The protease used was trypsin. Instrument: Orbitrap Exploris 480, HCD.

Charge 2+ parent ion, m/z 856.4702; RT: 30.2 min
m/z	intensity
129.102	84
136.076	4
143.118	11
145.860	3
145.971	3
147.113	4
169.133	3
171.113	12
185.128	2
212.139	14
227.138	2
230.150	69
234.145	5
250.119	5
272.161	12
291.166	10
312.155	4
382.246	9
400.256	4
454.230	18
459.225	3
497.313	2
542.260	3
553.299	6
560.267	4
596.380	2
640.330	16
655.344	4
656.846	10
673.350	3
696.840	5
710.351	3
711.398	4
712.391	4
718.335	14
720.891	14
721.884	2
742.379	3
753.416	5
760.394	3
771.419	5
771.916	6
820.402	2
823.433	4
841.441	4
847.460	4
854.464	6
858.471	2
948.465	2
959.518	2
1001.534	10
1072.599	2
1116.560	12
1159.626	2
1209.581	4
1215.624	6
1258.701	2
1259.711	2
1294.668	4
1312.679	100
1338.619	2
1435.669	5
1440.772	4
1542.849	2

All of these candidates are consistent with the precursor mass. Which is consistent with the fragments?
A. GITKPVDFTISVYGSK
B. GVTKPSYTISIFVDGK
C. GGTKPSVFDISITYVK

The answer is A. Matched b and y ions stand at 27 for A, 1 for B and 1 for C.

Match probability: 0.99
Explained peaks:
mz,ion
129.102,y1-H2O
136.076,Imm-Y
143.118,a2
147.113,y1
171.113,b2
212.139,internal TK-H2O
230.150,internal TK
234.145,y2
272.161,b3
291.166,y3
312.155,internal PVD
382.246,b4-H2O
400.256,b4
454.230,y4
459.225,internal PVDF
497.313,b5
553.299,y5
596.380,b6
640.330,y6
656.846,y12 2+
711.398,b7
720.891,y13 2+
753.416,y7
771.419,y14 2+
771.916,y14 2+ 13C
841.441,b8-NH3
847.460,parent-H2O 2+
854.464,y8
858.471,b8
959.518,b9
1001.534,y9
1072.599,b10
1116.560,y10
1159.626,b11
1215.624,y11
1258.701,b12
1259.711,b12 13C
1294.668,y12-H2O
1312.679,y12
1440.772,y13